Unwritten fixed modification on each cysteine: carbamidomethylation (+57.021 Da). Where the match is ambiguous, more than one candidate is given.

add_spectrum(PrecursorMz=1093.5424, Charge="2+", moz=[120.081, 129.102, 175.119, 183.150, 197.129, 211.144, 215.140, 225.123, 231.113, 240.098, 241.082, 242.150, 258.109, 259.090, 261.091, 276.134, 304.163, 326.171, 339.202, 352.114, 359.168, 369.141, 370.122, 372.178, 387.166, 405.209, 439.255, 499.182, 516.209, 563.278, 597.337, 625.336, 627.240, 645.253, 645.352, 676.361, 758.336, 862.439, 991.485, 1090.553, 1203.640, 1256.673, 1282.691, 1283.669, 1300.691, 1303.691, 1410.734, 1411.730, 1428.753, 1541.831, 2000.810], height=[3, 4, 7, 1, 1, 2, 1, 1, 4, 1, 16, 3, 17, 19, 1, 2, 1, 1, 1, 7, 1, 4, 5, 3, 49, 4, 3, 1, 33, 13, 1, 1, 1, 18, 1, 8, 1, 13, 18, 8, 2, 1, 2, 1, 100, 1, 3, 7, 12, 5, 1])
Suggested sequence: [Gln->pyro-Glu]-QFQEELQPLVEWLGTTER (prob. 99%)
Mods: cyclisation to pyroglutamate on the N-terminus
Elemental formula: C99H148N24O32
Monoisotopic mass: 2185.0691 Da
Precursor mass error: +0.5 ppm
Matched intensity: 84%
Cleavages seen: 14 of 17
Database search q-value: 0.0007
Measured neutral mass: 2185.070 Da
Stretches of unproven order: Q1-Q3, G14-T15
Annotation:
imm F 120.081
y1 175.119
int PL-CO 183.150
int PL 211.144
a2 231.113
int QE-H2O 240.098
int LQ 242.150
int QE 258.109
int FQ 276.134
y2 304.163
int LQP 339.202
a3 359.168
int EEL 372.178
b3 387.166
y3 405.209
int PLVE 439.255
b4-NH3 499.182
b4 516.209
y5 563.278
int PLVEW 625.336
b5-H2O 627.240
b5 645.253
y6 676.361
b6 758.336
y7 862.439
y8 991.485
y9 1090.553
y10 1203.640
y11-H2O 1282.691
y11-NH3 1283.669
y11 1300.691
y12-H2O 1410.734
y12-NH3 1411.730
y12 1428.753
y13 1541.831

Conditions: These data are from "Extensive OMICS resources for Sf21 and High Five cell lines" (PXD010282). The study covers Spodoptera frugiperda and Trichoplusia ni. Recorded for this sample: strain: Sf21; material: cells; extract: tryptic peptides, high pH reversed-phase prefractionated; method: MaxQuant Andromeda peak list, HCD FTMS. The protein sample was treated with trypsin for digestion. These are deconvoluted peaks, so an ion of higher charge, the precursor included, can appear at its 1+ m/z.